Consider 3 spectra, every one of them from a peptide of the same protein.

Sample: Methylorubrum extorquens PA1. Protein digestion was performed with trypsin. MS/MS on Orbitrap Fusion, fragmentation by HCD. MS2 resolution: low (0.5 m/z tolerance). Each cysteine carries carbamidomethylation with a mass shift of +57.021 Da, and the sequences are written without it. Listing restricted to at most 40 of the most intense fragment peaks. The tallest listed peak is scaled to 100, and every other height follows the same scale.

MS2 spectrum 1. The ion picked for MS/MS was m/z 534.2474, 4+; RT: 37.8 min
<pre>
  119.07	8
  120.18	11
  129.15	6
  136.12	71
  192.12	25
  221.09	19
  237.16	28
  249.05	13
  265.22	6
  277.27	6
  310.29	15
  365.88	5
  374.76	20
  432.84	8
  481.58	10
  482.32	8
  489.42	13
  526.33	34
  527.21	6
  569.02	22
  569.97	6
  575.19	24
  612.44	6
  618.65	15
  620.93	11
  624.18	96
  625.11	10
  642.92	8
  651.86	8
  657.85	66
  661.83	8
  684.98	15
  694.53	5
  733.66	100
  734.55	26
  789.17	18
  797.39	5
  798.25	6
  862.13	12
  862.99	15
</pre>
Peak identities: 310.29 [y4++]; 374.76 [y5++ +E]; 620.93 [y9++]; 733.66 [y11++ +PK]; 489.42 [y11+++]; 797.39 [y12++ +Q]; 862.13 [y13++ +E]; 575.19 [y13+++]; 624.18 [y14+++ +F]; 657.85 [y15+++ +T]; 265.22 [b2 +YT]; 237.16 [a2]; 684.98 [y10++ or b11-H2O++]; 120.18 [immonium F]; 136.12 [immonium Y]
Putative peptide: YTFEQPKYDVDECRQR 0.99

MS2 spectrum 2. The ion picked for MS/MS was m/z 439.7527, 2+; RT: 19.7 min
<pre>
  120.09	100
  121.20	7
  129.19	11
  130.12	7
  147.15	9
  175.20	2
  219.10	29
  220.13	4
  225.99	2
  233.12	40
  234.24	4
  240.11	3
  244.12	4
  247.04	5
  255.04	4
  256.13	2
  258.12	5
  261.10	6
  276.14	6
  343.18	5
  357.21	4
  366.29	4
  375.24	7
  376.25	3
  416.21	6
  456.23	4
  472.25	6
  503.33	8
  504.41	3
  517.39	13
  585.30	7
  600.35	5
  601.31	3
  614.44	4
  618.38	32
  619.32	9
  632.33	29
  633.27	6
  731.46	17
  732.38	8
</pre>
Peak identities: 147.15 [y1 +K]; 276.14 [y2 +E]; 375.24 [y3 +V]; 503.33 [y4 +K]; 618.38 [y5 +D]; 731.46 [y6 +L]; 366.29 [y6++]; 261.10 [b2 +FL]; 376.25 [b3 +D]; 129.19 [y1-H2O]; 258.12 [y2-H2O]; 600.35 [y5-H2O]; 585.30 [b5-H2O]; 233.12 [a2]; 619.32 [y5 isotope]
Putative peptide: FLDKVEK 0.99

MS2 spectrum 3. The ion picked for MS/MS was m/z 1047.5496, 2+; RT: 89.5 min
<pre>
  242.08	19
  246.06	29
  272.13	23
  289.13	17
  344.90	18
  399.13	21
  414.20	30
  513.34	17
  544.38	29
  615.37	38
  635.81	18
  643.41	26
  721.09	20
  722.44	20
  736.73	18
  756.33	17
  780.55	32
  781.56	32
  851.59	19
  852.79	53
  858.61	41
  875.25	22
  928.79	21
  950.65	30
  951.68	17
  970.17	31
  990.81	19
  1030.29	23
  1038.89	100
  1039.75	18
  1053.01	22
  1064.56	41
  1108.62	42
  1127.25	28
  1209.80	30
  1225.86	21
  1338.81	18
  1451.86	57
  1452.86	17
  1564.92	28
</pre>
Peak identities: 544.38 [y6]; 615.37 [y7 +A]; 858.61 [y9 +GW]; 1108.62 [y11 +HL]; 1209.80 [y12 +T]; 1338.81 [y13 +E]; 1451.86 [y14 +L]; 1564.92 [y15 +I]; 246.06 [b2 +MN]; 643.41 [b6]; 756.33 [b7 +L]; 513.34 [b5-NH3]; 1038.89 [parent-H2O++]; 1452.86 [y14 isotope]
Putative peptide: MNVGQILETHLGWAAAGLGR 0.99

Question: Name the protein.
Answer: DNA-directed RNA polymerase subunit beta (rpoB, A9W8N8).

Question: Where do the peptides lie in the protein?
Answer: YTFEQPKYDVDECRQR (77-92), FLDKVEK (1049-1055), MNVGQILETHLGWAAAGLGR (1127-1146).

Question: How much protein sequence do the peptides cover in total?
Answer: Coverage 3% (43/1376 residues).